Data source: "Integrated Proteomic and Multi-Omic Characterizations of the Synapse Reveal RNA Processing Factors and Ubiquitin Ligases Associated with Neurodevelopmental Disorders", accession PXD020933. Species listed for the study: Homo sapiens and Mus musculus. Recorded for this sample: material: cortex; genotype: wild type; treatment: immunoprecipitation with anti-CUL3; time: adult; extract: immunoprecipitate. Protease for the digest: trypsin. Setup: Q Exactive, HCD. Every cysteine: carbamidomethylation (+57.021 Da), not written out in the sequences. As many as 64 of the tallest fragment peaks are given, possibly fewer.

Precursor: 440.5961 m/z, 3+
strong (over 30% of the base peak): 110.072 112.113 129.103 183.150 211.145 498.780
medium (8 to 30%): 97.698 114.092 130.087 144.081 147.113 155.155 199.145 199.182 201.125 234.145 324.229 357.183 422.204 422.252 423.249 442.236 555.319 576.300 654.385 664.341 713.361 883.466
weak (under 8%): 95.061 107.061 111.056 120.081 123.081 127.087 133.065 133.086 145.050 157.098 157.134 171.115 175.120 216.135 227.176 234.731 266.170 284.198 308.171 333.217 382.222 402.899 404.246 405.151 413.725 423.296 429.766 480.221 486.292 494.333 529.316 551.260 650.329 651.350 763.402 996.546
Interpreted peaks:
| m/z | ion |
|---|---|
| 110.072 | immonium H |
| 112.113 | a1 |
| 129.103 | y1-H2O |
| 130.087 | y1-NH3 |
| 147.113 | y1 |
| 171.115 | int. LG |
| 183.150 | a2 |
| 199.182 | int. IL-CO |
| 211.145 | b2 |
| 216.135 | y2-H2O |
| 227.176 | int. IL |
| 234.145 | y2 |
| 284.198 | int. ILG |
| 308.171 | int. GIH |
| 324.229 | b3 |
| 333.217 | y3 |
| 357.183 | y6(2+) |
| 413.725 | y7(2+) |
| 429.766 | b8(2+) |
| 442.236 | y8(2+) |
| 480.221 | int. HNEV |
| 494.333 | b5 |
| 498.780 | y9(2+) |
| 555.319 | y10(2+) |
| 576.300 | y5 |
| 713.361 | y6 |
| 883.466 | y8 |
| 996.546 | y9 |
Peptide call: (+26.02)-LAILGIHNEVSK (fairly confident)
Modifications: an acetaldehyde adduct on the N-terminus; Calculated mass: 1318.7609 Da; Matched intensity: 71%; Backbone bonds with an ion: 10 of 11; Observed mass: 1318.766 Da; Residues whose order the peaks leave open: L1-A2